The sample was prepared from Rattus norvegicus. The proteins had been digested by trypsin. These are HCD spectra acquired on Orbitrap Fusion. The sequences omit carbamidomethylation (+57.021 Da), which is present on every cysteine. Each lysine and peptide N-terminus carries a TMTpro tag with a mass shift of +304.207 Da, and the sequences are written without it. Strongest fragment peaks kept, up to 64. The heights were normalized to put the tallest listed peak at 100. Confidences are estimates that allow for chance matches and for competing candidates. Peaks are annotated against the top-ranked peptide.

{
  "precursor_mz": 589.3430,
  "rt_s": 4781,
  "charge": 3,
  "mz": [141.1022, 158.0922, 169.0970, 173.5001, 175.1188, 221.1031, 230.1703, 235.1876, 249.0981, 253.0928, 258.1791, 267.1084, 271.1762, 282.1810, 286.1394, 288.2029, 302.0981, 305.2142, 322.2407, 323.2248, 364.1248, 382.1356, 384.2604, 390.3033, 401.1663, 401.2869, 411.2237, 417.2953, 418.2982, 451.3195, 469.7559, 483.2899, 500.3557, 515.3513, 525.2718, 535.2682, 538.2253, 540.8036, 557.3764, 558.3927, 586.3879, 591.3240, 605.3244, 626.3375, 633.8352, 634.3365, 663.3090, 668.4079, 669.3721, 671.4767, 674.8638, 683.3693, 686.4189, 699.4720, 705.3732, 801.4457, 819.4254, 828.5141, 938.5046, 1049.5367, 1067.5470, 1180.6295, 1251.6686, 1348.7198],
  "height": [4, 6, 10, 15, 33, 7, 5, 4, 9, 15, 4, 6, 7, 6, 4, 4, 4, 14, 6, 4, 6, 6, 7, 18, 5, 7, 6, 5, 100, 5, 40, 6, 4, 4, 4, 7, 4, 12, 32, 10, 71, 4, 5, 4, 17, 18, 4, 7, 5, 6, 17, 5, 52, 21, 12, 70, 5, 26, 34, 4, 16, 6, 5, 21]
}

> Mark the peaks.
y1 +R 175.1188
y2 +L 288.2029
y3 +L 401.2869
y4 +V 500.3557
y5 +G 557.3764
y6 +E 686.4189
y7 +D 801.4457
y8 +H 938.5046
y8^2 469.7559
y9 +E 1067.5470
y10 +L 1180.6295
y11 +A 1251.6686
y11^2 626.3375
y12 +P 1348.7198
y12^2 674.8638
b1 +L 418.2982
b2 +P 515.3513
b3 +A 586.3879
b4 +L 699.4720
b5 +E 828.5141
b6^2 +H 483.2899
b7^2 +D 540.8036
b8^2 +E 605.3244
b9^2 +G 633.8352
b10^2 +V 683.3693
y1-17 158.0922
y2-17 271.1762
y3-17 384.2604
y6-18 668.4079
y9-18 1049.5367
y9-18^2 525.2718
a1 390.3033
a3 558.3927
a4 671.4767
int. PA-28 141.1022
int. PA 169.0970
int. EH-18 249.0981
int. HD 253.0928
int. EH 267.1084
int. PAL 282.1810
int. EGV 286.1394
int. DEG 302.0981
int. EHD-18 364.1248
int. EHD 382.1356
int. DEGV 401.1663
int. PALE 411.2237
int. PALEHD 663.3090
cleaved tag 305.2142
b9^2 13C 634.3365

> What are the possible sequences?
* LPALEHDEGVLLR - high, 99%

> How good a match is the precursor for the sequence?
The computed m/z is 589.3426; the error is therefore +0.7 ppm.

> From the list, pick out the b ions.
b1, b2, b3, b4, b5, b6, b7, b8, b9 and b10.